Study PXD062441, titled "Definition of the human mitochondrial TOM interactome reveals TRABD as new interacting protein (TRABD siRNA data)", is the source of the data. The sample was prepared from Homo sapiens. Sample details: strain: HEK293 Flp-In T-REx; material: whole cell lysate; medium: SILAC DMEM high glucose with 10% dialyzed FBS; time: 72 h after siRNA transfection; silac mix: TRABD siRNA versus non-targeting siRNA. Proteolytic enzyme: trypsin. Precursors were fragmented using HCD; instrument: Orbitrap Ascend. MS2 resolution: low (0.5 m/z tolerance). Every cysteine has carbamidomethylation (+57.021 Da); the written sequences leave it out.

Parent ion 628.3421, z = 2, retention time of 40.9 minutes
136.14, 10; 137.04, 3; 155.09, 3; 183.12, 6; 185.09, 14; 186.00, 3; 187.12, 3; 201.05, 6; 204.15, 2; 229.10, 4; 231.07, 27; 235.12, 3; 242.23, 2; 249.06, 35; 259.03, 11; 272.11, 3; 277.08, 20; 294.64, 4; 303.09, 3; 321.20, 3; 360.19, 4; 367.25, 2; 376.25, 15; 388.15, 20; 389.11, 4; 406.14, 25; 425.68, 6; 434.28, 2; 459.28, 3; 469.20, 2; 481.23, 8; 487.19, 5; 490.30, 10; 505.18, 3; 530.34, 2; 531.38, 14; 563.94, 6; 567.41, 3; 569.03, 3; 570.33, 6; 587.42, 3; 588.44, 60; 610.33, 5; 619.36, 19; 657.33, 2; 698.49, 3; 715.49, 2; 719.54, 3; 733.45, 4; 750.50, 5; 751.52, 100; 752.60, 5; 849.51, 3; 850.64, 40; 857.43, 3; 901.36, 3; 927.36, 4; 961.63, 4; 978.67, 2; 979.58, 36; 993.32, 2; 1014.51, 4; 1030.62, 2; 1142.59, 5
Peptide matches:
1. EFEVYGPIK[Label:13C(6)15N(2)]R[Label:13C(6)15N(4)], secure
Formula: C46[13C]12H88N8[15N]6O16
Error: -2.5 ppm
Bond coverage: 9 of 9
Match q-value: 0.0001
Protein: U1 small nuclear ribonucleoprotein 70 kDa (SNRNP70, P08621)
Protein's organism: Homo sapiens
Order taken from the database: none
Fragment ions: {"136.14": "imm(Y)", "185.09": "y(1)", "249.06": "a(2)", "259.03": "b(2)-18", "277.08": "b(2)", "321.20": "y(2)", "376.25": "y(6)(2+)", "388.15": "b(3)-18", "406.14": "b(3)", "434.28": "y(3)", "487.19": "b(4)-18", "490.30": "y(8)(2+)", "505.18": "b(4)", "531.38": "y(4)", "563.94": "y(9)(2+)", "588.44": "y(5)", "619.36": "prec-18(2+)", "733.45": "y(6)-18", "751.52": "y(6)", "752.60": "y(6)+i", "850.64": "y(7)", "961.63": "y(8)-18", "979.58": "y(8)"}